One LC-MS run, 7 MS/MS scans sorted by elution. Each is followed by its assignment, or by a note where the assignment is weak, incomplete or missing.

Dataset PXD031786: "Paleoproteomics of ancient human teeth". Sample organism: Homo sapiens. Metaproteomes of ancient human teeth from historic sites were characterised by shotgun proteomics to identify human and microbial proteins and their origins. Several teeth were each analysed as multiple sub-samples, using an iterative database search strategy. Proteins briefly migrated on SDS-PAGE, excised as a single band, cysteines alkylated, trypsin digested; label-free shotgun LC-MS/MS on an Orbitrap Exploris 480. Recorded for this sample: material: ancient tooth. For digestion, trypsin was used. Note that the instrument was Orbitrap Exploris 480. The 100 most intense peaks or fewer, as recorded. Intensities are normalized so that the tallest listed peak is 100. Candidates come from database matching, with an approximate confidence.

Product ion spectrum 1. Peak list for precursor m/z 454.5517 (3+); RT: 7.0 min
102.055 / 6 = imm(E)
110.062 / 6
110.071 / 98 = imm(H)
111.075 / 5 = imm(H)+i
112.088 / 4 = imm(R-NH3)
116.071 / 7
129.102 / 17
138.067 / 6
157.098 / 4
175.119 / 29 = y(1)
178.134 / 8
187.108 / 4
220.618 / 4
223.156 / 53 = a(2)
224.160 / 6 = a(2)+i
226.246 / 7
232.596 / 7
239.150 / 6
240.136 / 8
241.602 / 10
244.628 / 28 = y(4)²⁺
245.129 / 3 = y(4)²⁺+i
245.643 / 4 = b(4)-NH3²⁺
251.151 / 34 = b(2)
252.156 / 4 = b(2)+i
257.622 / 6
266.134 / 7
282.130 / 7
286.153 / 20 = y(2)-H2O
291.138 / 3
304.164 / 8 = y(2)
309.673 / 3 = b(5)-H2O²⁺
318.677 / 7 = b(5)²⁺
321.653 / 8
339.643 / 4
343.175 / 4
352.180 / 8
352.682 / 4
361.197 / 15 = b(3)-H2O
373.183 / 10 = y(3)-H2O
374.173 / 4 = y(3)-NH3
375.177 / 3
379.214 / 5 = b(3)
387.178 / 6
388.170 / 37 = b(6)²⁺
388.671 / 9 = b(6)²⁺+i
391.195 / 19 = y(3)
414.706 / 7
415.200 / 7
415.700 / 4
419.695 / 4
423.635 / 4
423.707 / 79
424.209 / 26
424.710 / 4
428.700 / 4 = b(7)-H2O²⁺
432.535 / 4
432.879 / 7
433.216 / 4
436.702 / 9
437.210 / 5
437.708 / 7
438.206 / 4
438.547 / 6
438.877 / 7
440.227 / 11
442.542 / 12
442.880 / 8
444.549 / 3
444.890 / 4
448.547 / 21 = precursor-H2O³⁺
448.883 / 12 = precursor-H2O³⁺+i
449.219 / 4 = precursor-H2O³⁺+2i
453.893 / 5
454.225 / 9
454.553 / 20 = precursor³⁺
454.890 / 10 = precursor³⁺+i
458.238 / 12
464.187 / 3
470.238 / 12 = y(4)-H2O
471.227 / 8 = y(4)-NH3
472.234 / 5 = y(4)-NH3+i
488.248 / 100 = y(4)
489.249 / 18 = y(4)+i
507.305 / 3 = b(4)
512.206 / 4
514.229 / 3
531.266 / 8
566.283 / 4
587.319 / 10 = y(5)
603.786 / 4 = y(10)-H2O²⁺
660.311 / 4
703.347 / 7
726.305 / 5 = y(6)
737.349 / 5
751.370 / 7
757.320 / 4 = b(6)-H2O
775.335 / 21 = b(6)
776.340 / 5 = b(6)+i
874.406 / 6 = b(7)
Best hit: HIQKEDVPSER and an aluminium ion in place of three protons (+23.958 Da), position not fixed by the fragments
Certainty: strong, 90%
Competing matches: -
Protein's organism: Bos taurus

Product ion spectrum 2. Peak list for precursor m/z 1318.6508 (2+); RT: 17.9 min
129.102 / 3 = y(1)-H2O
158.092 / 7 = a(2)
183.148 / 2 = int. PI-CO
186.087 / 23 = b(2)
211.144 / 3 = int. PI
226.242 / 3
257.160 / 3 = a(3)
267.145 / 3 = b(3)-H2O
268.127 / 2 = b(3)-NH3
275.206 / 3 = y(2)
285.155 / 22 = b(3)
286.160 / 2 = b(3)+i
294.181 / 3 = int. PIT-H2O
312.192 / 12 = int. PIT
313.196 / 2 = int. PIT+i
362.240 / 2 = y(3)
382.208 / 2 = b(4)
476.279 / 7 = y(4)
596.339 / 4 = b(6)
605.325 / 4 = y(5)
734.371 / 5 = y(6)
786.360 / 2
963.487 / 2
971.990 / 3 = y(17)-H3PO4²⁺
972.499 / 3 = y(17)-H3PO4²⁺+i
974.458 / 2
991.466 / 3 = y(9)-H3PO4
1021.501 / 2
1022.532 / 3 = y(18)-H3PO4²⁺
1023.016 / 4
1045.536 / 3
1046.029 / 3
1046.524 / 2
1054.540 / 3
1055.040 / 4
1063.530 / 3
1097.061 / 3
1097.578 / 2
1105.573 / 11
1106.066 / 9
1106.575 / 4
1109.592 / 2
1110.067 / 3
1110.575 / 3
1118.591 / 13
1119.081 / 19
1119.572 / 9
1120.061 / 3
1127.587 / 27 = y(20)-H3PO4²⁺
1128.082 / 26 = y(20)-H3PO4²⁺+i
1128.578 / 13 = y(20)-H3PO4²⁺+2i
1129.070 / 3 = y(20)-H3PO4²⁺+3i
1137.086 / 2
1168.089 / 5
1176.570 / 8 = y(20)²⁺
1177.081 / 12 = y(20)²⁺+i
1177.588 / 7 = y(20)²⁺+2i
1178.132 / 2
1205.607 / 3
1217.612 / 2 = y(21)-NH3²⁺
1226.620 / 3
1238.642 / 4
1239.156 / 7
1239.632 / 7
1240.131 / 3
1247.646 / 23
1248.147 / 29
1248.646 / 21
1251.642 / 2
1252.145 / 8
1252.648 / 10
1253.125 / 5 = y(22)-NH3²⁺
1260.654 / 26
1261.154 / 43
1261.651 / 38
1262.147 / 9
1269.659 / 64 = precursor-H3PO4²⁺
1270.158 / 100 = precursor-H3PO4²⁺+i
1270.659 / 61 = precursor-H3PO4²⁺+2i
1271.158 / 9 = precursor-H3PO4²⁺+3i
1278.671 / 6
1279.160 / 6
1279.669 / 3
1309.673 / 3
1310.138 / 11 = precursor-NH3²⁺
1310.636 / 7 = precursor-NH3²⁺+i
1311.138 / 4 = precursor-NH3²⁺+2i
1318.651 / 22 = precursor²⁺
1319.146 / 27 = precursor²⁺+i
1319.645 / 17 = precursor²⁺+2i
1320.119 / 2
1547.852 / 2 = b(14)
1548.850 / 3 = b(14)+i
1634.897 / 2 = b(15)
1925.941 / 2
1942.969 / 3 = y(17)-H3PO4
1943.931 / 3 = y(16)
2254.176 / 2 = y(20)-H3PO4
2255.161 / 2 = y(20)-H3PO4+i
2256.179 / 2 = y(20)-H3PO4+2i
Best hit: NAVPITPTLNREQLSTS[Phospho]EENSKK
Certainty: moderate, 80%
Competing matches: NAVPITPTLNREQLST[Phospho]SEENSKK (very weak, 15%)
Too few site-determining ions to place the modification firmly.
Protein's organism: Bos taurus

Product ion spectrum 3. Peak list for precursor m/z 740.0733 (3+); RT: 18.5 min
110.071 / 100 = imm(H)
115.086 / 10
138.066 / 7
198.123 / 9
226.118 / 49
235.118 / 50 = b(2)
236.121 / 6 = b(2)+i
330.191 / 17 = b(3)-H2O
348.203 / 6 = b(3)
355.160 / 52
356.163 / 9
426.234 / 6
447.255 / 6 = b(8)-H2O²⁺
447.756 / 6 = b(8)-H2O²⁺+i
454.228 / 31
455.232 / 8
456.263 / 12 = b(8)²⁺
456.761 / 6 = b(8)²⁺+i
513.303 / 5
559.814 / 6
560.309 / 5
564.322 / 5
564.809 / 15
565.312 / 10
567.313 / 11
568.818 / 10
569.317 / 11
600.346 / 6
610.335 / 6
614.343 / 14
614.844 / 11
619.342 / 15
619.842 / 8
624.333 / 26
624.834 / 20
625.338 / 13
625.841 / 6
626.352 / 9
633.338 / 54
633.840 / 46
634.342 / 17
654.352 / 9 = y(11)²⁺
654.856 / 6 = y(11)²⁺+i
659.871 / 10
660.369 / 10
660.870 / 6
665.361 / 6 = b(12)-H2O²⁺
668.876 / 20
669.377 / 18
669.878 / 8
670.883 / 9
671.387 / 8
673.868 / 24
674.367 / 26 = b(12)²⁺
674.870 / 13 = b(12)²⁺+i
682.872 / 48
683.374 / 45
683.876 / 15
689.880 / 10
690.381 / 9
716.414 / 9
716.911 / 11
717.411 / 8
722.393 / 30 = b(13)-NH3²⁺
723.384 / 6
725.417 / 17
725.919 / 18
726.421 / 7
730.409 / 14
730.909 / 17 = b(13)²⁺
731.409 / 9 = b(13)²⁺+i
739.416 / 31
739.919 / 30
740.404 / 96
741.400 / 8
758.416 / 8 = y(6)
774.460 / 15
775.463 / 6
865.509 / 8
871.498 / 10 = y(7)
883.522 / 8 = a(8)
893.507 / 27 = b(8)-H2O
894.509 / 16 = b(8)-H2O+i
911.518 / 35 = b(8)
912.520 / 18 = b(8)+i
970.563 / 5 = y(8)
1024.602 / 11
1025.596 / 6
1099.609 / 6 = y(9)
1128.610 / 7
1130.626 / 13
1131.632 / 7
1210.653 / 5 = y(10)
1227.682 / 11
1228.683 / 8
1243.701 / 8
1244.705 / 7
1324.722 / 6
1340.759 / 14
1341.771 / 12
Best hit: HPIKHQGLPQ[Ammonia-loss]EVLNENLLR
Certainty: moderate, 70%
Competing matches: none of these (very weak, 30%)

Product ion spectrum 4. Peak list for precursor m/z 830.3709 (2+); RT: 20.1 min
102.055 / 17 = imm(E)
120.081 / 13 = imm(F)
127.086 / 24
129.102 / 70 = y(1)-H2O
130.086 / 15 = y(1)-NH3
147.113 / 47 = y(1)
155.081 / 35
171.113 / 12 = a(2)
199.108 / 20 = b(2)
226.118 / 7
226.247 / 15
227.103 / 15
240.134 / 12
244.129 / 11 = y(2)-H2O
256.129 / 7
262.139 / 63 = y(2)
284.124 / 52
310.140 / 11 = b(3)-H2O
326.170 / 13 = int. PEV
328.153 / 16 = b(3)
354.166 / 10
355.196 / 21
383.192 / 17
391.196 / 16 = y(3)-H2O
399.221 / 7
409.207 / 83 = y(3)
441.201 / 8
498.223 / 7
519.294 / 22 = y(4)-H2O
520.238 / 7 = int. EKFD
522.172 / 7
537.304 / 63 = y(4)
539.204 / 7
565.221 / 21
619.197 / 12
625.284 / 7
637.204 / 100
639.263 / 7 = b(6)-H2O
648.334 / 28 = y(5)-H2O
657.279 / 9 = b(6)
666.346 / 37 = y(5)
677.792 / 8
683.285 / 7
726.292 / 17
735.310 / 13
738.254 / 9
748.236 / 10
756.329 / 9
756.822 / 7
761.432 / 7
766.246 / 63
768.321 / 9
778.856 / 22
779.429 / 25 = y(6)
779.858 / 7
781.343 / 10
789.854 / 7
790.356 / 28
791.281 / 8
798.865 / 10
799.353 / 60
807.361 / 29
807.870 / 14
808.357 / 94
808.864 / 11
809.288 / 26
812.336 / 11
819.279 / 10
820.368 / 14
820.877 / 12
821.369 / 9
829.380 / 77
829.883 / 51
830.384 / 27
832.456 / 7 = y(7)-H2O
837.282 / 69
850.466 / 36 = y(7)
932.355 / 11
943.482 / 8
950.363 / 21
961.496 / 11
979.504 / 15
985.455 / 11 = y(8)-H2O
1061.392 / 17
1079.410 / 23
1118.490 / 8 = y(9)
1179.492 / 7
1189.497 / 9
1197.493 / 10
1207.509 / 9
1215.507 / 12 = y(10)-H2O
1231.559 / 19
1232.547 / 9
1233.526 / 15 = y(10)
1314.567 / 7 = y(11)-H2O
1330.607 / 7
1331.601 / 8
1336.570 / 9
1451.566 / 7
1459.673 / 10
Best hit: TPEVDDEALEKFDK and an aluminium ion in place of three protons (+23.958 Da), position not fixed by the fragments
Certainty: strong, 90%
Competing matches: -
Protein's organism: Bos taurus

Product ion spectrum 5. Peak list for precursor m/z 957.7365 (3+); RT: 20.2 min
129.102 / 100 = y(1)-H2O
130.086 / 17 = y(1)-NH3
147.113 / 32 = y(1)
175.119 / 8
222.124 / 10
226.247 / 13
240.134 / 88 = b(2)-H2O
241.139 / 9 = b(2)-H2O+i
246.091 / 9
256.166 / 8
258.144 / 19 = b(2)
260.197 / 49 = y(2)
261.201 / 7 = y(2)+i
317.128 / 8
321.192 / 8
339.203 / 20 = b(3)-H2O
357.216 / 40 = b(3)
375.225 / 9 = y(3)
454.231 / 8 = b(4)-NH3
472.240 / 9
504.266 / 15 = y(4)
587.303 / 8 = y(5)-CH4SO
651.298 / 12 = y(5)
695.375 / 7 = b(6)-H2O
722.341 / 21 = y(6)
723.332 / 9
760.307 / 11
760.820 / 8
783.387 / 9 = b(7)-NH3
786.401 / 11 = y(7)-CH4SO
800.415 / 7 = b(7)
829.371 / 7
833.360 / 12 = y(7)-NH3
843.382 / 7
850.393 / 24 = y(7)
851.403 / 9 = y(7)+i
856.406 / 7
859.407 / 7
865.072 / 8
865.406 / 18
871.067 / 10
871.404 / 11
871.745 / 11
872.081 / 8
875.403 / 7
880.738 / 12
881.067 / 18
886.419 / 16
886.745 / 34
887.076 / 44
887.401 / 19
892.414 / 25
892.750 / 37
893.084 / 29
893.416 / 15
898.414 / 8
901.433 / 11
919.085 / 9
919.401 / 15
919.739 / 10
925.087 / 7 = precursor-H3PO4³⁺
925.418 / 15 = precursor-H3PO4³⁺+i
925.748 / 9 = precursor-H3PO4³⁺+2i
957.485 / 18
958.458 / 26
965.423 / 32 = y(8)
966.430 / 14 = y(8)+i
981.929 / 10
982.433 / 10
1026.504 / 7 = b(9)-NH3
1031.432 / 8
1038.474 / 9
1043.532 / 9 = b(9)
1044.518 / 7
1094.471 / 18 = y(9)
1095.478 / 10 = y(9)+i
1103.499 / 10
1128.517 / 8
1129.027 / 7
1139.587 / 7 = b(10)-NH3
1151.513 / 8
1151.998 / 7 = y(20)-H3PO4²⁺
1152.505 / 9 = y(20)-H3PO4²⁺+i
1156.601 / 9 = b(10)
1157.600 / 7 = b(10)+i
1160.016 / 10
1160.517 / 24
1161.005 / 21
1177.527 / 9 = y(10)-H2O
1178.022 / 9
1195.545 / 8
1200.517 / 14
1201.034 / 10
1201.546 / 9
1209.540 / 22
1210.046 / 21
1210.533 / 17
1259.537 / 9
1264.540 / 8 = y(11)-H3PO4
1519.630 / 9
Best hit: EKVNELSKDIGS[Phospho]ES[Phospho]TEDQAM[Oxidation]EDIK
Certainty: moderate, 70%
Competing matches: EKVNELSKDIGS[Phospho]EST[Phospho]EDQAM[Oxidation]EDIK (very weak, 20%)
Too few site-determining ions to place the modification firmly.
Protein's organism: Bos taurus

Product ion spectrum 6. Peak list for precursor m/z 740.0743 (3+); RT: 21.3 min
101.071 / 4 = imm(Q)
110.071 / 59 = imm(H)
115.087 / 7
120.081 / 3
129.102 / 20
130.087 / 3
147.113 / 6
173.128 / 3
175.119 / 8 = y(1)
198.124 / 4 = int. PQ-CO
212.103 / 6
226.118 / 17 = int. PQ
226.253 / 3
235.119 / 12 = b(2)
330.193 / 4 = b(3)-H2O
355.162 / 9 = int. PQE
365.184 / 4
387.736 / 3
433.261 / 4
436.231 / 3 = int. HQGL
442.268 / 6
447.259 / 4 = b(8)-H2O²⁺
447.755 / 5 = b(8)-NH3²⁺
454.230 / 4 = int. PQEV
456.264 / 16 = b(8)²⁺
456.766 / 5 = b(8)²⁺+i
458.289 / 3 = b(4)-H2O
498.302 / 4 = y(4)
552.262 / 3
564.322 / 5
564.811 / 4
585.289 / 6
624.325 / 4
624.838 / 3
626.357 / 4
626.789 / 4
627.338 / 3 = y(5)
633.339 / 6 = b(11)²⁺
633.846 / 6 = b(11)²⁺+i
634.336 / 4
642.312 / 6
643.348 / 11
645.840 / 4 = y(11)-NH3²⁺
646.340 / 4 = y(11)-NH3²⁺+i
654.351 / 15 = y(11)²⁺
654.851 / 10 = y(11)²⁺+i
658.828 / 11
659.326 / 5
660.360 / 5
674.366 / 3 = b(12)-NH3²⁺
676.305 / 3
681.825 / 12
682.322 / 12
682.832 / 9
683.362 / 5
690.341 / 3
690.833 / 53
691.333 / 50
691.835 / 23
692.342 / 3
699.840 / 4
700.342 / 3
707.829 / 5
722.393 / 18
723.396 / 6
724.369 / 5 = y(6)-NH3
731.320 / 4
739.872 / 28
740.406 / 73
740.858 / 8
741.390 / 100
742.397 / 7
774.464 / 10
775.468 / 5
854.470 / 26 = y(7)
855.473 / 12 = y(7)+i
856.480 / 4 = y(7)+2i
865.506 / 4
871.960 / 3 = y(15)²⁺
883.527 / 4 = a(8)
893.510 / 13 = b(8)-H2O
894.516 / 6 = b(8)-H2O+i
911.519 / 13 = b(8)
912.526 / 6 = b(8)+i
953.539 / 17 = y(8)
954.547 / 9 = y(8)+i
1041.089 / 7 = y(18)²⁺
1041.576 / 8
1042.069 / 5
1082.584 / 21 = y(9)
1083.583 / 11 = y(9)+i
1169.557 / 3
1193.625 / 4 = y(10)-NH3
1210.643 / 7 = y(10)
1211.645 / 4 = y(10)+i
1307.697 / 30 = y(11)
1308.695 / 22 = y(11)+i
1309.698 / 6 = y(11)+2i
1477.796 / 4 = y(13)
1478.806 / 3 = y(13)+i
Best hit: HPIKHQGLPQEVLNEN[Ammonia-loss]LLR
Certainty: weak, 60%
Competing matches: HPIKHQGLPQEVLN[Ammonia-loss]ENLLR (very weak, 15%); none of these (very weak, 25%)
Too few site-determining ions to place the modification firmly.

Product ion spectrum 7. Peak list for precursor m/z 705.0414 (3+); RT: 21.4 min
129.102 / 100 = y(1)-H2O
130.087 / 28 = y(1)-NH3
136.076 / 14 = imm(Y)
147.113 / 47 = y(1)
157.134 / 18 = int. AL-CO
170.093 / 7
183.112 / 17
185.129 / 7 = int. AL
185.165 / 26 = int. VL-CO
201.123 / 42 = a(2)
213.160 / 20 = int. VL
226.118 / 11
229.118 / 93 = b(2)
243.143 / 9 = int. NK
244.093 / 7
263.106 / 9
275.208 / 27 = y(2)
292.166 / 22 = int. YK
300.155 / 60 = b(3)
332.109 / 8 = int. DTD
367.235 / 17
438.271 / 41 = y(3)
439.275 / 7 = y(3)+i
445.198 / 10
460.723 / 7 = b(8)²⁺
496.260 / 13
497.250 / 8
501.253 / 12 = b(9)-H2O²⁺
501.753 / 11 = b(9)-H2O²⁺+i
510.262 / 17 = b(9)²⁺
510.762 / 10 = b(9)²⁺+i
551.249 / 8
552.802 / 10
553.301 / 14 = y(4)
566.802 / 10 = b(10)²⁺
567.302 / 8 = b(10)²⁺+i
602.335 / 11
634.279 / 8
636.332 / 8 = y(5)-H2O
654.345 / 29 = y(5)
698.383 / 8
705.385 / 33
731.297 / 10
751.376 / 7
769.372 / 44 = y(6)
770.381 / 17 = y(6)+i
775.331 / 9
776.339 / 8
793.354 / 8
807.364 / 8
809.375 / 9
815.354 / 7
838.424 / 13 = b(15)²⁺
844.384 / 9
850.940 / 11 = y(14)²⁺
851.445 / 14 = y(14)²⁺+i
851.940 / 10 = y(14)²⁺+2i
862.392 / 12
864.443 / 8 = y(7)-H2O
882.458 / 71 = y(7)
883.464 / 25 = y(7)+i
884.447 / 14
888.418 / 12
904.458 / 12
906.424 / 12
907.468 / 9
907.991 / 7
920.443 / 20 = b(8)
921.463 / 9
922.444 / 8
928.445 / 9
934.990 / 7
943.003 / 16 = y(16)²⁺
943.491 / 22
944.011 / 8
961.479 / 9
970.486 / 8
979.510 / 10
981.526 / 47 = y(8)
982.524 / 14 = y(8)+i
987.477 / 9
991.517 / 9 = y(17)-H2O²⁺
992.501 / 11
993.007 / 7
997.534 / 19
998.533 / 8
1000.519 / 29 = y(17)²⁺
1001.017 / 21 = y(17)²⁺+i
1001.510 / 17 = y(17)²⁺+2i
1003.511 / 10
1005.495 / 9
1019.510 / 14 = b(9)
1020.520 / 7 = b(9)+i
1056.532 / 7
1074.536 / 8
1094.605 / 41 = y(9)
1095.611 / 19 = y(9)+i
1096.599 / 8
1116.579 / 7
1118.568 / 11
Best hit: IDALNENKVLVLDTDYKK plus a sodium ion in place of a proton (+21.982 Da), site not determined
Certainty: strong, 90%
Competing matches: -
Protein's organism: Bos taurus